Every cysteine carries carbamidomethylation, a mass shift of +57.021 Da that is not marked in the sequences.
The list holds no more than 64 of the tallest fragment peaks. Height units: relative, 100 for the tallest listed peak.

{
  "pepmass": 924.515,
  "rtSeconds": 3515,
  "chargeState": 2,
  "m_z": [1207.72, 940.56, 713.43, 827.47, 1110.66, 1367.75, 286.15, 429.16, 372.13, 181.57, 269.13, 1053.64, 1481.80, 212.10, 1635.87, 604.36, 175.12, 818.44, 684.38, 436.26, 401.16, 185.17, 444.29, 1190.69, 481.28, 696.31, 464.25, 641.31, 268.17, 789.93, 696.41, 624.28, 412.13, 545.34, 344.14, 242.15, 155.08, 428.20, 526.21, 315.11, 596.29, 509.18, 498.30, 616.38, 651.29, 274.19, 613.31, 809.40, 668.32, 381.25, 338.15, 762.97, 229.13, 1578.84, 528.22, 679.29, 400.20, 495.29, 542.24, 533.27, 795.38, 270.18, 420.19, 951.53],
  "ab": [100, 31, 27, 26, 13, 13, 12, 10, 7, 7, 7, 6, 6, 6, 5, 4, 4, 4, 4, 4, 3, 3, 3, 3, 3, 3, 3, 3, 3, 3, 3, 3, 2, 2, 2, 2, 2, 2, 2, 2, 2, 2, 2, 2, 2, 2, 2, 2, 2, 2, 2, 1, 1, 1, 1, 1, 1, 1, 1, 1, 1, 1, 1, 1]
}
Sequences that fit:
* LVGPNCPGIINPATK[+42.0106]VR (near certain, 99%)
Elemental formula: C81H138N24O23S | Explained intensity: 84% | Backbone bonds with an ion: 15 of 16 | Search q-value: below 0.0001 | Protein match: Succinate--CoA ligase [ADP-forming] subunit alpha, mitochondrial (LSC1, P53598) | Position in protein: 148-164 | Organism: Saccharomyces cerevisiae | Precursor neutral mass: 1847.015 Da | Residues whose order the peaks leave open: L1-V2
What each peak is: 175.12 (y(1) +R); 274.19 (y(2) +V); 444.29 (y(3) +K[+42.0106]); 545.34 (y(4) +T); 616.38 (y(5) +A); 713.43 (y(6) +P); 827.47 (y(7) +N); 940.56 (y(8) +I); 1053.64 (y(9) +I); 1110.66 (y(10) +G); 1207.72 (y(11) +P); 604.36 (y(11)^2+); 1367.75 (y(12) +C); 684.38 (y(12)^2+); 1481.80 (y(13) +N); 1578.84 (y(14) +P); 789.93 (y(14)^2+); 1635.87 (y(15) +G); 818.44 (y(15)^2+); 270.18 (b(3) +LVG); 481.28 (b(5) +PN); 641.31 (b(6) +C); 795.38 (b(8) +PG); 696.41 (y(6)-NH3); 1190.69 (y(11)-NH3); 464.25 (b(5)-NH3); 624.28 (b(6)-NH3); 185.17 (a(2)); 613.31 (a(6)); 155.08 (internal-GP); 212.10 (internal-PN); 268.17 (internal-PGI); 269.13 (internal-GPN); 315.11 (internal-CPG); 372.13 (internal-PNC); 381.25 (internal-PGII); 428.20 (internal-CPGI); 429.16 (internal-GPNC); 495.29 (internal-PGIIN); 526.21 (internal-PNCPG)

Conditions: Material from Saccharomyces cerevisiae was analysed. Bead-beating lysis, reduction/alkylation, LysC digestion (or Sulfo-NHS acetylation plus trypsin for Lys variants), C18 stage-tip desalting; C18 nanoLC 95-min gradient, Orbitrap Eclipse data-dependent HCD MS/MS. Cleaved with trypsin. Fragmentation was carried out by HCD, with Orbitrap Eclipse as the instrument.